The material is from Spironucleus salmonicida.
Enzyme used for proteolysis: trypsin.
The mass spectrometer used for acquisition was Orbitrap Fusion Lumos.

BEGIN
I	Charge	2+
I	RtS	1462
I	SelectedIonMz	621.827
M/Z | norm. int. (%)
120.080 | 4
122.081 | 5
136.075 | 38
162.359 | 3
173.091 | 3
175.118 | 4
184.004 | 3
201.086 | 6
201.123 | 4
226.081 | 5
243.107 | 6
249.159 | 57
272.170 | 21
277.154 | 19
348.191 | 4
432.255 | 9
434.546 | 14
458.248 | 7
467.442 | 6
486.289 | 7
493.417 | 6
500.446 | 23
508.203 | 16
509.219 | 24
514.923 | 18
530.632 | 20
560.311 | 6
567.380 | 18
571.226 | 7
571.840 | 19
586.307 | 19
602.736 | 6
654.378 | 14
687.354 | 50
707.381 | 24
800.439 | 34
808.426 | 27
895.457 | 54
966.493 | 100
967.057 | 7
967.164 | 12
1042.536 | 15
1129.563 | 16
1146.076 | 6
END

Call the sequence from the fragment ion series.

Converting the precursor at m/z 621.827 (2+) to neutral mass gives 1241.639 Da.

y series read C-terminus first; origin at water plus a proton (19.018):
y1 175.118: +156.100 = R
y(n) 432.255: +257.137 = possibly E + K, or R + T (order not shown)
y(n) 560.311: +128.056 = Q
y(n) 707.381: +147.070 = F
y(n) 808.426: +101.045 = T
y(n) 895.457: +87.031 = S
y(n) 966.493: +71.036 = A
y(n) 1129.563: +163.070 = Y
Interval from the last y ion to the full peptide (MH+): 113.08 = L/I

Start at 1.007 (a proton) and follow the b series from the N-terminus:
b2 277.154: +276.147 = possibly L/I + Y (order not shown)
b3 348.191: +71.037 = A

Result: LYASTFQ(257.137 Da)R, incomplete where a mass is shown. L = Leu or Ile.

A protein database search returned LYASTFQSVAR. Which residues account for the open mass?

- SVA: calculated 257.138, observed 257.137
Whole peptide: calculated 1241.640 Da, measured 1241.639.

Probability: 99%
Peak labels: 966.493 y9, 249.159 a2, 895.457 y8, 136.075 immonium Y, 808.426 y7, 707.381 y6, 277.154 b2, 1129.563 y10, 432.255 y4, 560.311 y5, 348.191 b3, 175.118 y1, 120.080 immonium F